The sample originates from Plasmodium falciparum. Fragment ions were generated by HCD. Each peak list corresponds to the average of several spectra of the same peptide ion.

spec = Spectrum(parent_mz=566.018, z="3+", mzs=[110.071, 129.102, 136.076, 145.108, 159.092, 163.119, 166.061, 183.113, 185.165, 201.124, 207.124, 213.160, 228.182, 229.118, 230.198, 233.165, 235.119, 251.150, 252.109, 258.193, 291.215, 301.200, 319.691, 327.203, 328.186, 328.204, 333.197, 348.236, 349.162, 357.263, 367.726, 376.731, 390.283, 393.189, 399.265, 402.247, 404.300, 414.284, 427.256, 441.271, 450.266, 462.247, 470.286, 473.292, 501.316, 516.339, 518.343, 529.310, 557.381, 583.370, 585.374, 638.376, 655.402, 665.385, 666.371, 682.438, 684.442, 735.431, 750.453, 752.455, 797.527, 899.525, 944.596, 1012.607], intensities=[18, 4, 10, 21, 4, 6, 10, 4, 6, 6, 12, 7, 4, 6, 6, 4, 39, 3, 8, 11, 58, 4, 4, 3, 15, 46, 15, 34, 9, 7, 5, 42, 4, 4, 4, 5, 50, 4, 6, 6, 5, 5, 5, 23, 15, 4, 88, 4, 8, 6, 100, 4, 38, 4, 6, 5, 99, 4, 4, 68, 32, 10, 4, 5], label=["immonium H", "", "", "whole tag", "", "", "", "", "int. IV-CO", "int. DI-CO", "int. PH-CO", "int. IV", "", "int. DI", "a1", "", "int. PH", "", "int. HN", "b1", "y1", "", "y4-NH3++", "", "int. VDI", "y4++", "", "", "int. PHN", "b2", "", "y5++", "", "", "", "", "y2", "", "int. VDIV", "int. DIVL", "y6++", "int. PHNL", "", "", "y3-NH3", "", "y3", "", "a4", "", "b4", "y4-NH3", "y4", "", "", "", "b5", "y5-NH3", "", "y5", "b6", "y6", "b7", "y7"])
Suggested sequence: (itraq4)-IVDIVLFPHNLK(itraq4)
ID confidence: high
Share of listed intensity explained: 82%
Bond coverage: 10 of 11
Order not fixed by the main ion series: D3-I4